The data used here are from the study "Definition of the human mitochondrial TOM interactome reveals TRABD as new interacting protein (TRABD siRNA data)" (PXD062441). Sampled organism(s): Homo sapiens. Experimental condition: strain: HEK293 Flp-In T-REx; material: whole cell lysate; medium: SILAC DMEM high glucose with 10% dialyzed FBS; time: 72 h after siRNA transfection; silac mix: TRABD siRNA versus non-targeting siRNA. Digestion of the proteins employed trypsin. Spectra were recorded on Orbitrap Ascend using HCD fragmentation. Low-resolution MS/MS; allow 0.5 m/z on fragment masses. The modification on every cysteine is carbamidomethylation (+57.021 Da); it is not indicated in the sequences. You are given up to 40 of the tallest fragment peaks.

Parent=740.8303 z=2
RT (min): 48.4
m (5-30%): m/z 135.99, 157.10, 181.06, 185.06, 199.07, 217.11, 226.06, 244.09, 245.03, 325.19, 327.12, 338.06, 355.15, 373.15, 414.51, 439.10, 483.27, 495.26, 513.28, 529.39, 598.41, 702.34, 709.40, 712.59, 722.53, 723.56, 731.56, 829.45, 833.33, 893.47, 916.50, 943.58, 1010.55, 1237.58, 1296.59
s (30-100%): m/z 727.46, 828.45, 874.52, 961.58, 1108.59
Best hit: ENEFSFEDNAIR(+10)
Reliability: 0.99
Could also be: n/a
Mods: a heavy SILAC label on R12
Molecular formula: C57[13C]6H91N13[15N]4O24
Calculated monoisotopic mass: 1479.6506 Da
Mass error: -3.0 ppm
Bond coverage: 8 of 11
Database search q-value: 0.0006
Neutral mass: 1479.646 Da
Order taken from the database: E1-N2, N9-I11
Peak labels: 185.06 (y1), 226.06 (b2-H2O), 244.09 (b2), 355.15 (b3-H2O), 373.15 (b3), 483.27 (y4), 598.41 (y5), 709.40 (y6-H2O), 727.46 (y6), 874.52 (y7), 943.58 (y8-H2O), 961.58 (y8), 1108.59 (y9), 1237.58 (y10), 1296.59 (b11)